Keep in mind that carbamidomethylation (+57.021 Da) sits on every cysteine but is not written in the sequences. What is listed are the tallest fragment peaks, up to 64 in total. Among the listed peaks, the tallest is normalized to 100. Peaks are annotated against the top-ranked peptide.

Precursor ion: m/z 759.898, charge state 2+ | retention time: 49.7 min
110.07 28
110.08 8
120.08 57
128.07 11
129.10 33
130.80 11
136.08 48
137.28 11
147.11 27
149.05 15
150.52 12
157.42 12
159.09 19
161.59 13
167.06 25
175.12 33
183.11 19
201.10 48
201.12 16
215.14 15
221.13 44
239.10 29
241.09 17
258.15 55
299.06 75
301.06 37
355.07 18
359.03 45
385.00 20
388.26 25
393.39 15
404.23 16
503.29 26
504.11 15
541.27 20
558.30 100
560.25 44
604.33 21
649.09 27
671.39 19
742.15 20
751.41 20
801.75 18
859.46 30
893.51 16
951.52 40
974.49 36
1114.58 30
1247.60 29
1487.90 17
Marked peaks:
147.11	y1
388.26	y3
503.29	y4
604.33	y5
751.41	y6
951.52	y8
1114.58	y9
258.15	b3
129.10	y1-18
120.08	imm. F
136.08	imm. Y
Best candidate: SGLFYSIFTDQLK [0.99]
PTMs: none | Matched intensity: 28% | Protein match: B-cell lymphoma 6 protein (BCL6, P41182) | Location: 54-66 | Protein's organism: Homo sapiens | Observed mass: 1517.781 Da | Peptide ends: one end was not made by the enzyme

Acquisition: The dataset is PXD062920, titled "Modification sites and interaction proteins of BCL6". The origin of the sample is Homo sapiens. Experimental condition: material: BCL6 immunocomplex gel band; extract: BCL6 immunoprecipitation, in-gel trypsin digest; treatment: bait: BCL6. Digested with trypsin. Recorded with HCD fragmentation (instrument: Orbitrap Fusion Lumos).